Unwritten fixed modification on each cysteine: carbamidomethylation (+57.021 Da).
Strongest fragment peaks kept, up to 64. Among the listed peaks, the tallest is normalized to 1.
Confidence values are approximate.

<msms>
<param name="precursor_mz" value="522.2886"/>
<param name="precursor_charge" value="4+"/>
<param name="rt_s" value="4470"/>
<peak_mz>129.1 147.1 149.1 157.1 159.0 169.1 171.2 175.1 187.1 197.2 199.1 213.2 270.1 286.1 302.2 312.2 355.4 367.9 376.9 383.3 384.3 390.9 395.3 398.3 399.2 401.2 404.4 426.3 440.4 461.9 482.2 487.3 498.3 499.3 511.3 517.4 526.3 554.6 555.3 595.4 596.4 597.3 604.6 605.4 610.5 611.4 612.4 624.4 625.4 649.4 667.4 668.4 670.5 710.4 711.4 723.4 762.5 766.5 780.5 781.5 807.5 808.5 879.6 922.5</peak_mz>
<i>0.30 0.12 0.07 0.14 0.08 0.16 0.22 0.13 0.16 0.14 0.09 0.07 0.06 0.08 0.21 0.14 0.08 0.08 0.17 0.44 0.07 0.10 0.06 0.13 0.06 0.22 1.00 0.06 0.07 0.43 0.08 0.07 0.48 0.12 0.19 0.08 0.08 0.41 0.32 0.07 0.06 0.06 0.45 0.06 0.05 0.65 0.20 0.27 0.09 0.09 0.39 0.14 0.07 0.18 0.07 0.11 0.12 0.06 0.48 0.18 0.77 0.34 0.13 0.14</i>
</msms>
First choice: GVKIPDGLVVGEDPVLDAHR, probability 99%
Modifications: none
Chemical formula: C92H152N26O29
Precursor mass error: +1.6 ppm
Bond coverage: 15 of 19
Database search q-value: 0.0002
Protein match: Glucose-1-phosphate adenylyltransferase (glgC, A0A7Y7UR24)
Order not fixed by the main ion series: G1-I4, P5-D6
Interpreted peaks: 129.1 is a2, 157.1 is b2 or y1-18, 175.1 is y1, 312.2 is y2, 383.3 is y3, 384.3 is y3 isotope, 390.9 is b8^2, 398.3 is b4, 404.4 is y7^2, 440.4 is b9^2, 461.9 is y8^2, 498.3 is y4, 499.3 is y4 isotope, 526.3 is y9^2, 554.6 is y10^2, 604.6 is y11^2, 610.5 is b6, 611.4 is y5, 612.4 is y5 isotope, 649.4 is b7-18, 667.4 is b7, 668.4 is b7 isotope, 710.4 is y6, 711.4 is y6 isotope, 762.5 is b8-18, 780.5 is b8, 781.5 is b8 isotope, 807.5 is y7, 808.5 is y7 isotope, 879.6 is b9, 922.5 is y8

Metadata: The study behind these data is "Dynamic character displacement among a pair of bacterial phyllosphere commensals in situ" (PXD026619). Species in the dataset: Rhizobium sp. Leaf68 and Sphingomonas sp. Leaf257. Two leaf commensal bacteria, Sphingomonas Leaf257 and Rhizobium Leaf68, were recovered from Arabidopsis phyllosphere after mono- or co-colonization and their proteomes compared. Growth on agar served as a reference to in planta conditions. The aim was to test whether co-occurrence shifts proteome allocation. Proteins were subjected to digestion with trypsin. Setup: Orbitrap Fusion, HCD. MS2 resolution: low (0.5 m/z tolerance).